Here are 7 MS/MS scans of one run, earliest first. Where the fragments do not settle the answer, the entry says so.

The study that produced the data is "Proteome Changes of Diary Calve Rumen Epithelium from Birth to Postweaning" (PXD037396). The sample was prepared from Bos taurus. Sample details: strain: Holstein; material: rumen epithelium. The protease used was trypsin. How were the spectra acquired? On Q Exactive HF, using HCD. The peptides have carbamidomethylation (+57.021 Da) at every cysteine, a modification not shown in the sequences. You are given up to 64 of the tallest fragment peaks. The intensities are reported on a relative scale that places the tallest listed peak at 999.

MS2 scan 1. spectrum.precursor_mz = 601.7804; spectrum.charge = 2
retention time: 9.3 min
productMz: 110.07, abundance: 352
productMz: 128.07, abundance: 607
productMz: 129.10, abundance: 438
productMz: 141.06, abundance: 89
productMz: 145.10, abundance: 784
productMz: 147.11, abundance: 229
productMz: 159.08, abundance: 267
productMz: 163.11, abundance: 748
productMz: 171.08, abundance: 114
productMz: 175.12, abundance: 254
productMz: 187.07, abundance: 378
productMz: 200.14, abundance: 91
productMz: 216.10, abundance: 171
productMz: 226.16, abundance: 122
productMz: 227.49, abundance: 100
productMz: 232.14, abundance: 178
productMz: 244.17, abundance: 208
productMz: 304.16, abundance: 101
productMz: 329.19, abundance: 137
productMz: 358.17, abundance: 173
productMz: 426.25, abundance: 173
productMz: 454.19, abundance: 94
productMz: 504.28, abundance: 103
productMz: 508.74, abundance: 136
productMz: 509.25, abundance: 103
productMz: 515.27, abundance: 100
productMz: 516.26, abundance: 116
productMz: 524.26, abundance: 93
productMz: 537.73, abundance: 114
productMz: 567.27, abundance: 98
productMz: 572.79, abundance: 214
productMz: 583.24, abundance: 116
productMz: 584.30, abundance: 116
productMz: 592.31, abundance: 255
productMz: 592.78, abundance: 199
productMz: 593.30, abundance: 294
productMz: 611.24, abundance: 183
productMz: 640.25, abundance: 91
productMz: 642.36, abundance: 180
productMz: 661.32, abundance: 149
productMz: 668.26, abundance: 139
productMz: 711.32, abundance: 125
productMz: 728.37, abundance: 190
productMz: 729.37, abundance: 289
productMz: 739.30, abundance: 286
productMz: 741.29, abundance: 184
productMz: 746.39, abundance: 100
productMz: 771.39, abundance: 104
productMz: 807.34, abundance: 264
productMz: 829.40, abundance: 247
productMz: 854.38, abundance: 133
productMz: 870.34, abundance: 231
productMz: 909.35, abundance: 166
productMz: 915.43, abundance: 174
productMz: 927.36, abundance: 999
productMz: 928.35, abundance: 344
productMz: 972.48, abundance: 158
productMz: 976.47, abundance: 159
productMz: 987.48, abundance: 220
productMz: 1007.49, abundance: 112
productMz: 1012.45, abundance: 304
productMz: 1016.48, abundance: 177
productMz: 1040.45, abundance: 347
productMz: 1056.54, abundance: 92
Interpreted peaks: 175.12 (y1) | 232.14 (y2) | 329.19 (y3) | 426.25 (y4) | 728.37 (y8) | 987.48 (y11) | 216.10 (b2) | 592.78 (parent-H2O^2)
Ranking:
  SQAGMSSGAPPGR - 0.90

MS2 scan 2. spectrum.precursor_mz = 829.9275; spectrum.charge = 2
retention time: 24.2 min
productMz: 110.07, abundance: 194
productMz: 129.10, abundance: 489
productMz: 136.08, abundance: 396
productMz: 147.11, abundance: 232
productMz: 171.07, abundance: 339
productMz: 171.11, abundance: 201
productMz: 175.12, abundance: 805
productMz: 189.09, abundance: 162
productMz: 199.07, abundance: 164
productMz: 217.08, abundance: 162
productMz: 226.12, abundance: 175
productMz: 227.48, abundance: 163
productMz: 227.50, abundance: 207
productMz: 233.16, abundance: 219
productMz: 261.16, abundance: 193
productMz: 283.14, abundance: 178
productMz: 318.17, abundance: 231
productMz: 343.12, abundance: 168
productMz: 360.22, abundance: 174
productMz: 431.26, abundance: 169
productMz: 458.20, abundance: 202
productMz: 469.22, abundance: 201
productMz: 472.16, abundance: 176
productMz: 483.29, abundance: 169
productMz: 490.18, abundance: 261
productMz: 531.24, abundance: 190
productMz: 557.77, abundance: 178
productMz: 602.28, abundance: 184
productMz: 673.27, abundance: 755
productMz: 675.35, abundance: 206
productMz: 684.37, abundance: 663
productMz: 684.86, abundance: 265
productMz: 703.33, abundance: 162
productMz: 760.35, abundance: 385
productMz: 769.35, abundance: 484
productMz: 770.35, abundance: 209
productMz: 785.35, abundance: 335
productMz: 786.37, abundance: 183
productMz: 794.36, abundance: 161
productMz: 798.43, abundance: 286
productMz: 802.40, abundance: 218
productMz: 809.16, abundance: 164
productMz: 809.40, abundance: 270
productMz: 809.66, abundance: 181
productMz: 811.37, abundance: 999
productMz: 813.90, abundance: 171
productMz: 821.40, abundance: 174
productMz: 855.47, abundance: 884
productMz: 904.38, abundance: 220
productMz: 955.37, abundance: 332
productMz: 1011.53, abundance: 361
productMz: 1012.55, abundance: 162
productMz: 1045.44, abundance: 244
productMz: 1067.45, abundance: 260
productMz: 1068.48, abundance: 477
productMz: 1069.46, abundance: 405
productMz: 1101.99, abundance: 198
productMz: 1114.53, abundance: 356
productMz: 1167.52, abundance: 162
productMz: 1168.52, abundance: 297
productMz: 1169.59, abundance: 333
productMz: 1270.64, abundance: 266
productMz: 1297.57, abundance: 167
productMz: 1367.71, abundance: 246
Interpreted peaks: 147.11 (y1) | 360.22 (y4) | 431.26 (y5) | 798.43 (y9) | 855.47 (y10) | 1011.53 (y12) | 1367.71 (y16) | 684.37 (y16^2) | 129.10 (y1-H2O) | 675.35 (y16-H2O^2) | 786.37 (b9-H2O) | 821.40 (parent-NH3^2) | 136.08 (immonium Y)
Ranking:
  AGYPTGTGVGPQAAAAAAK - 0.90

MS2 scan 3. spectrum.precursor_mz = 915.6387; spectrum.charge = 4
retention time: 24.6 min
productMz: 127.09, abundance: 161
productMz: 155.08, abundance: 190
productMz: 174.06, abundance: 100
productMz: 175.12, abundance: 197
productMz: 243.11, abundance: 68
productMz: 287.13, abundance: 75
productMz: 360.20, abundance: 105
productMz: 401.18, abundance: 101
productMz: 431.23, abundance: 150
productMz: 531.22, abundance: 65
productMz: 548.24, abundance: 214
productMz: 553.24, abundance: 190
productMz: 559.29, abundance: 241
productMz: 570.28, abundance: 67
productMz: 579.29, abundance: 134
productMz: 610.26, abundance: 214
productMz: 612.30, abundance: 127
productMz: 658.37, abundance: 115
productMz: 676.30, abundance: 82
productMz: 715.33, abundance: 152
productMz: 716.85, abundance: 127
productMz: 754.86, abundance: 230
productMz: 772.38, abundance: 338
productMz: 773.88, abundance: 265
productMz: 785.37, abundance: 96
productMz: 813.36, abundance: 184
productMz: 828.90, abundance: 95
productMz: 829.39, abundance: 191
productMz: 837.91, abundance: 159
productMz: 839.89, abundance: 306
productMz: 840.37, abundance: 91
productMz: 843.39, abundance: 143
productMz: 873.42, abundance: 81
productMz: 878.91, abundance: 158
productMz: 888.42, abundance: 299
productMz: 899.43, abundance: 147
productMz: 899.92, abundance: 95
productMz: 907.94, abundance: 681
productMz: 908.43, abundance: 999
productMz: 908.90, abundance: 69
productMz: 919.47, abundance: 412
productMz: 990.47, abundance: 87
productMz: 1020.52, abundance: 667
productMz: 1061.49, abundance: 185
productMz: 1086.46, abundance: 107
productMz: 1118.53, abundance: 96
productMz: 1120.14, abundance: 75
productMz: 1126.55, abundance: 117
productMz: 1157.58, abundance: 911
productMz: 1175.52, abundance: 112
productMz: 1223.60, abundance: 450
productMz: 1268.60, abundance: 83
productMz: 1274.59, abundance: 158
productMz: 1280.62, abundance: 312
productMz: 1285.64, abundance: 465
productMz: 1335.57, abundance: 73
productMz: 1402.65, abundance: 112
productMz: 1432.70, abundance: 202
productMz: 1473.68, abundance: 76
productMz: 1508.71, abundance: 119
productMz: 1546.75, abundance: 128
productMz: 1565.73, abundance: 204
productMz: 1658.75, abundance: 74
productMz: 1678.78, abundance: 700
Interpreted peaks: 175.12 (y1) | 1335.57 (y11) | 174.06 (b1) | 401.18 (y3-NH3)
Ranking:
  [+42.0106]-METSGSLQDHSQVHGESEDLDYGETDSHKQDR - 0.60

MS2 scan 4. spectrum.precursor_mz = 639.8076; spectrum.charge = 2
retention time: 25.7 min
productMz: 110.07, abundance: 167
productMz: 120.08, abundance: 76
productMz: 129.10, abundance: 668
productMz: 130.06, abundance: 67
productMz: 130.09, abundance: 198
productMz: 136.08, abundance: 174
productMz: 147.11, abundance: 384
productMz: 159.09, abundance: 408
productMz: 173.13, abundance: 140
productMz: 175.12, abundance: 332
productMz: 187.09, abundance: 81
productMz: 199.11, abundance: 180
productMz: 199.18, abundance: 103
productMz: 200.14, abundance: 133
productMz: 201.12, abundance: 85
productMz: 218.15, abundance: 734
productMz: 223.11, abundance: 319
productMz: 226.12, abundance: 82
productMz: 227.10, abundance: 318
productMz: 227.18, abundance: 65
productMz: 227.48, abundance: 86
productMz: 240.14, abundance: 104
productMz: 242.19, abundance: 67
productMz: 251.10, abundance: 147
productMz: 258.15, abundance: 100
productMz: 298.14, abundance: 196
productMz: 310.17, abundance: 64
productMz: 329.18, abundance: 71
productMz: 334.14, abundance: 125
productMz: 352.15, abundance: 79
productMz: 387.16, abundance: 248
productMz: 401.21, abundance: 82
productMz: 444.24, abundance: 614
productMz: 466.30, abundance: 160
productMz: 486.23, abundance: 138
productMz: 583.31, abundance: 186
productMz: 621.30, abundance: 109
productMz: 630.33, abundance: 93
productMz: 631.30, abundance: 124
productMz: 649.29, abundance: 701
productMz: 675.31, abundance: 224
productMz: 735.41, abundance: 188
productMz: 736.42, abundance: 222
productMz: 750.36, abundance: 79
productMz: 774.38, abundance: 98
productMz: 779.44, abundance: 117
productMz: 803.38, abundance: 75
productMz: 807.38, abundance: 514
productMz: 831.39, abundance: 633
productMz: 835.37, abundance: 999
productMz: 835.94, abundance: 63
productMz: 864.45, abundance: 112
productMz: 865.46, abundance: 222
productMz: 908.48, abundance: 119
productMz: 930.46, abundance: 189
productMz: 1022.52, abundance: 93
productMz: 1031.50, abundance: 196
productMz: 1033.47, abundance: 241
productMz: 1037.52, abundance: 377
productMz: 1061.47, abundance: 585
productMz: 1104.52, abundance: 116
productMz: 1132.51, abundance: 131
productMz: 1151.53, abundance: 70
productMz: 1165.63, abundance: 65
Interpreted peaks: 147.11 (y1) | 218.15 (y2) | 444.24 (y4) | 630.33 (y5) | 387.16 (b3) | 486.23 (b4) | 649.29 (b5) | 835.37 (b6) | 1061.47 (b8) | 1132.51 (b9) | 129.10 (y1-H2O) | 130.09 (y1-NH3) | 200.14 (y2-H2O) | 201.12 (y2-NH3) | 329.18 (y3-H2O) | 621.30 (a5) | 807.38 (a6) | 1033.47 (a8) | 631.30 (parent-NH3^2) | 199.11 (int PE-CO) | 227.10 (int PE) | 298.14 (int PEA) | 136.08 (immonium Y) | 159.09 (immonium W)
Ranking:
  RDDVYWPEAK - 0.99

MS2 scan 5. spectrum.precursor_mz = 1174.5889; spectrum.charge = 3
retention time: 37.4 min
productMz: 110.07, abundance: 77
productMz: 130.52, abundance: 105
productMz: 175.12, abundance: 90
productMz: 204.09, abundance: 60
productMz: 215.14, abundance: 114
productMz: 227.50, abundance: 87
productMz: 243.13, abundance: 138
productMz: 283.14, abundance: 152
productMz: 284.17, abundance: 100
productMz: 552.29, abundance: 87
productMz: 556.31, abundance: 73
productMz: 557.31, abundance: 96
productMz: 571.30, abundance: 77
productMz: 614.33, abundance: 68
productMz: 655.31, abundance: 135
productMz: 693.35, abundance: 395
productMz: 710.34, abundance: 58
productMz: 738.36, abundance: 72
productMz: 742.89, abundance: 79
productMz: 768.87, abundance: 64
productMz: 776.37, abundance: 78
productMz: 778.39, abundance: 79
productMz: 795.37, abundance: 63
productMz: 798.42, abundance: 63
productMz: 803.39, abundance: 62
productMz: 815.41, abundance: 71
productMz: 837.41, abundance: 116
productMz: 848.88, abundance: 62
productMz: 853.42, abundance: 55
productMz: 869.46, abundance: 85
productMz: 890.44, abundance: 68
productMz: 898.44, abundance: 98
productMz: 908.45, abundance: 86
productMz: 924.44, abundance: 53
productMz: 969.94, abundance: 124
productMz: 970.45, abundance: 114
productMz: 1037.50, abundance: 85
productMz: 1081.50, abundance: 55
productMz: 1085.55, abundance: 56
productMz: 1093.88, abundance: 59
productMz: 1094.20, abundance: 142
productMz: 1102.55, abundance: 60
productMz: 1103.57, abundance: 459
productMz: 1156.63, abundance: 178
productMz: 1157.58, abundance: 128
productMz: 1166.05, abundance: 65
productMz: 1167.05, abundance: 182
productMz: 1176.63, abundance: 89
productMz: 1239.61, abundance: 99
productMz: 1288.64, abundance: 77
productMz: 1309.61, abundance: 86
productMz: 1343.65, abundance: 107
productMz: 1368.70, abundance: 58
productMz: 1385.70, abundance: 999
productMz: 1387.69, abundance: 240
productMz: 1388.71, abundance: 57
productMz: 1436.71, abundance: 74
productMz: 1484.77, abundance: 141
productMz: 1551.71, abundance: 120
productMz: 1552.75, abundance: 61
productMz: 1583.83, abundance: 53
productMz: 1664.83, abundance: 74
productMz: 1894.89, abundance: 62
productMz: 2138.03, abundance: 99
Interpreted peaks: 284.17 (y2) | 571.30 (y4) | 798.42 (y6) | 869.46 (y7) | 1103.57 (y9) | 552.29 (y9^2) | 1288.64 (y11) | 1385.70 (y12) | 693.35 (y12^2) | 1484.77 (y13) | 742.89 (y13^2) | 1583.83 (y14) | 1093.88 (y30^3) | 243.13 (b2) | 837.41 (b8) | 908.45 (b9) | 1037.50 (b10) | 1436.71 (b14) | 1551.71 (b15) | 776.37 (b15^2) | 1664.83 (b16) | 969.94 (b18^2) | 1085.55 (y9-H2O) | 1368.70 (y12-NH3) | 890.44 (b9-H2O) | 710.34 (b14-NH3^2) | 215.14 (a2) | 283.14 (int PGQ) | 110.07 (immonium H) | 1094.20 (y30^3 M+1)
Ranking:
  IEPSSSHVAEGQTLDLNCVVPGQPHAQVTWHK - 0.90

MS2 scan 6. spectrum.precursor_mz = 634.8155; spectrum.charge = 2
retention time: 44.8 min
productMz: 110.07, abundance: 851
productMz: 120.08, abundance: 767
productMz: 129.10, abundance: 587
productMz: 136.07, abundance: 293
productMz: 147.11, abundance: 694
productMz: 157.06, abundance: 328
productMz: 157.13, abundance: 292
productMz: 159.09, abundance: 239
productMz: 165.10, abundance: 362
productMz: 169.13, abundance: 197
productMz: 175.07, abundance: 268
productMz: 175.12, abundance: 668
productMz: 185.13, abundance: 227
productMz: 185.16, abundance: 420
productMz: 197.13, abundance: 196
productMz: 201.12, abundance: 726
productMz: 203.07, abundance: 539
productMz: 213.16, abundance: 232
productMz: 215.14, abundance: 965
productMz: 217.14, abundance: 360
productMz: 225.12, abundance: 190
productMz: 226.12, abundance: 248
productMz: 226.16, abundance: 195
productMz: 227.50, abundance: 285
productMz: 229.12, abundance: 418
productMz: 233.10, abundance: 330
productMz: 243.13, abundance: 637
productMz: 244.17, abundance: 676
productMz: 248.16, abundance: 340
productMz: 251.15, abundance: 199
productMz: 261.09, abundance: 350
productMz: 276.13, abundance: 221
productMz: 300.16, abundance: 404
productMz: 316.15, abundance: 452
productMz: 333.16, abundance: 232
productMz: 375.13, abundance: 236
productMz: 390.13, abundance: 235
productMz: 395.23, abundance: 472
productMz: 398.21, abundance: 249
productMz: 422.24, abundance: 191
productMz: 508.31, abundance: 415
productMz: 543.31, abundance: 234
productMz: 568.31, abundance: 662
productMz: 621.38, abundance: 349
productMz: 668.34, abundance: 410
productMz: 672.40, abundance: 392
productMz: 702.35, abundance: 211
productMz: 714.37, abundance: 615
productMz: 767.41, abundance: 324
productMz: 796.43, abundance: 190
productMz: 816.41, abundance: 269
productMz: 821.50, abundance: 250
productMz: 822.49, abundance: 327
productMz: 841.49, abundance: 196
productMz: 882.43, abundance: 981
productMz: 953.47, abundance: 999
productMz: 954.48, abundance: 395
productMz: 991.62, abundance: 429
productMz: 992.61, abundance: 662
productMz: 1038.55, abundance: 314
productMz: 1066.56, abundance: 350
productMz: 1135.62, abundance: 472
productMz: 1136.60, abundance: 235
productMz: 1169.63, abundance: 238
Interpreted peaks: 147.11 (y1) | 248.16 (y2) | 395.23 (y3) | 508.31 (y4) | 668.34 (y5) | 767.41 (y6) | 882.43 (y7) | 953.47 (y8) | 1066.56 (y9) | 203.07 (b2) | 316.15 (b3) | 129.10 (y1-H2O) | 175.07 (a2) | 300.16 (int DLA) | 375.13 (int DVC) | 120.08 (immonium F)
Ranking:
  SDLADVCLFTK - 0.99

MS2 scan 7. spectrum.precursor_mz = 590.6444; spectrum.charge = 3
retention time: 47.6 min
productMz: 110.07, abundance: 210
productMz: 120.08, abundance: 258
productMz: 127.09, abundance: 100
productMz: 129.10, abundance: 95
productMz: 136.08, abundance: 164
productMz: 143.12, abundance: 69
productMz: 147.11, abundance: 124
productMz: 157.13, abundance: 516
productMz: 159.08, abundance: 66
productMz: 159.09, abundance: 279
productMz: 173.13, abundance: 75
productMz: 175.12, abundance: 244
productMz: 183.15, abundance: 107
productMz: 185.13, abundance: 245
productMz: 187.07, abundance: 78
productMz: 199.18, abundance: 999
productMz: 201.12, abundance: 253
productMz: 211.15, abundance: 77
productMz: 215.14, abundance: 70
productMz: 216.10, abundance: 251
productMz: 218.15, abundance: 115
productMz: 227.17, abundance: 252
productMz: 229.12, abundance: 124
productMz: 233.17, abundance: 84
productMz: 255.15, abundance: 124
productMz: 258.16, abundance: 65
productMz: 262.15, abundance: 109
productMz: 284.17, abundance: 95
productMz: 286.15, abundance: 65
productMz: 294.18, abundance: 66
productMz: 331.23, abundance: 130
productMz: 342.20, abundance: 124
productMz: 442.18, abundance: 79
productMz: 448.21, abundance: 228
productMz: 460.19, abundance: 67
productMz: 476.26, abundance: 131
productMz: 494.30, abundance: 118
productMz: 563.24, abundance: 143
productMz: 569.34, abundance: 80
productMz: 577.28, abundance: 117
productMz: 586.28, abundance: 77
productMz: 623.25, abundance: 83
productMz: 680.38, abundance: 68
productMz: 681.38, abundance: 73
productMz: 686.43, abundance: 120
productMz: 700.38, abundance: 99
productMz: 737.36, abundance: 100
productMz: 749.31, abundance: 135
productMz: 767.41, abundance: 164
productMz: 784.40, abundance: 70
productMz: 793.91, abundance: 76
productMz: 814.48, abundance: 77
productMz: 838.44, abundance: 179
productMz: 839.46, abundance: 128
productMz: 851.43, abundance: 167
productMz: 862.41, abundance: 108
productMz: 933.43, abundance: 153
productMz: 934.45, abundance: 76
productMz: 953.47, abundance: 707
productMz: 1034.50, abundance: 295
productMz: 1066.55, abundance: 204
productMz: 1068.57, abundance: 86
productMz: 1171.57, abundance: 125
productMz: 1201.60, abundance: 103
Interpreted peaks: 175.12 (y1) | 262.15 (y2) | 448.21 (y4) | 563.24 (y5) | 749.31 (y6) | 862.41 (y7) | 933.43 (y8) | 1034.50 (y9) | 1171.57 (y10) | 586.28 (y10^2) | 185.13 (b2) | 216.10 (y4-NH3^2) | 577.28 (y10-H2O^2) | 784.40 (y14-H2O^2) | 157.13 (a2) | 110.07 (immonium H) | 159.09 (immonium W)
Ranking:
  ALLSTLHTALWDGESR - 0.99
Probable co-eluting peptide: LLDASWYLAK, 2+, precursor 590.32. Ions: 147.11 (y1) | 218.15 (y2) | 227.17 (b2) | 331.23 (y3) | 342.20 (b3) | 494.30 (y4) | 680.38 (y5) | 767.41 (y6) | 838.44 (y7) | 953.47 (y8) | 1066.55 (y9)